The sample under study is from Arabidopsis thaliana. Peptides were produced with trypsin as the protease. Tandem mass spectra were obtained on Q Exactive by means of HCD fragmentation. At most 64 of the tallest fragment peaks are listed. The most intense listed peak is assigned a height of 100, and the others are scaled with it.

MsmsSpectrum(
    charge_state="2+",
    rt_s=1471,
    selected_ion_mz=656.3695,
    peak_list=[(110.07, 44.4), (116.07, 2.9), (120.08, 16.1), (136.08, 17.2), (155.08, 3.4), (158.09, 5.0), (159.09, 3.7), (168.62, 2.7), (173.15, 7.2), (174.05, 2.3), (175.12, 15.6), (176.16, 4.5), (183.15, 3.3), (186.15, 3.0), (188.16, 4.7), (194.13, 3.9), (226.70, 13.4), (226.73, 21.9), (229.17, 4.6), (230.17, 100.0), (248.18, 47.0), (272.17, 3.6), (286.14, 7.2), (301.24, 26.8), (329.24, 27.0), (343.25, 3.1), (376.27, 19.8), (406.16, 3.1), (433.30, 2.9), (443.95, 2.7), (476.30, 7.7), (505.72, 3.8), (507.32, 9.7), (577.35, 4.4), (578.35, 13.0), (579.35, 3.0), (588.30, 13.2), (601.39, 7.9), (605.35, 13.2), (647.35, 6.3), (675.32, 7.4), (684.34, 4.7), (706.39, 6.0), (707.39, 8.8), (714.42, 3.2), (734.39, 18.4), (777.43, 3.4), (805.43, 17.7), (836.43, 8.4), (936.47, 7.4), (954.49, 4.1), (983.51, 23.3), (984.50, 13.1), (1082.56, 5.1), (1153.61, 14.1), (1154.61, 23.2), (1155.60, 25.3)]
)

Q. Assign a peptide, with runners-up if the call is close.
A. [+229.1629]-VFEEAMK[+229.1629]
Reliability: high, 99%

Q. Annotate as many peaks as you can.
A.
m/z 230.17: whole tag
m/z 329.24: b1
m/z 301.24: a1
m/z 983.51: y6
m/z 376.27: y1
m/z 734.39: b4
m/z 805.43: b5
m/z 120.08: imm F
m/z 605.35: b3
m/z 984.50: y6 13C
m/z 578.35: y3
m/z 507.32: y2
m/z 707.39: y4
m/z 836.43: y5
m/z 476.30: b2
m/z 936.47: b6
m/z 706.39: a4
m/z 577.35: a3
m/z 777.43: a5
m/z 406.16: internal FEE
m/z 579.35: y3 13C

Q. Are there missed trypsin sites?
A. No missed sites.

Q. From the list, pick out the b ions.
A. b1, b2, b3, b4, b5 and b6.

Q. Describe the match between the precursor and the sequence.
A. Referenced to the computed m/z of 656.3728, the error is -5.0 ppm.

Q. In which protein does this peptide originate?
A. Uroporphyrinogen-III synthase, chloroplastic (UROS, O48721), residues 154 to 160; the same sequence is also encoded elsewhere (other genes: 2).